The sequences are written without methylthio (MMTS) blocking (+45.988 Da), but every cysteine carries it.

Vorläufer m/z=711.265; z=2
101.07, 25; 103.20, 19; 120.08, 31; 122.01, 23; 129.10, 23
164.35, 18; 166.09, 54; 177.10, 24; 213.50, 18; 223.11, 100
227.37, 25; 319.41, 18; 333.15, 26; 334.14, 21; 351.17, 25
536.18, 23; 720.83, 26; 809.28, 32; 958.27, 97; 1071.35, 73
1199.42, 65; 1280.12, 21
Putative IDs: {"KEAESCDCLQGF": "90%"}
Molecular formula: C56H88N14O21S4; Calculated monoisotopic mass: 1420.5131 Da; Matched intensity: 73%; Bonds covered: 5 of 11; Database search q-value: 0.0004
Assignments: 166.09 (y1 +F), 223.11 (y2 +G), 351.17 (y3 +Q), 809.28 (b7), 958.27 (b8 +C), 1071.35 (b9 +L), 536.18 (b9^2+), 1199.42 (b10 +Q), 333.15 (y3-H2O), 334.14 (y3-NH3), 101.07 (imm(Q)), 120.08 (imm(F))

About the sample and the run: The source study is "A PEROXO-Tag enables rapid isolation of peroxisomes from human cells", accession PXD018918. Source species: Homo sapiens. The study introduces a peroxisome-targeted 3XHA epitope tag (PEROXO-Tag) and an anti-HA immunoprecipitation workflow for rapid isolation of peroxisomes from HEK293T cells, characterised by proteomics. Sample details: strain: HEK293T; material: whole-cell lysate; extract: none (whole-cell digest); pool: Control-PEROXO and HA-PEROXO cells combined, high pH fractionated. enzyme=trypsin. Analysis was carried out on Q Exactive HF-X.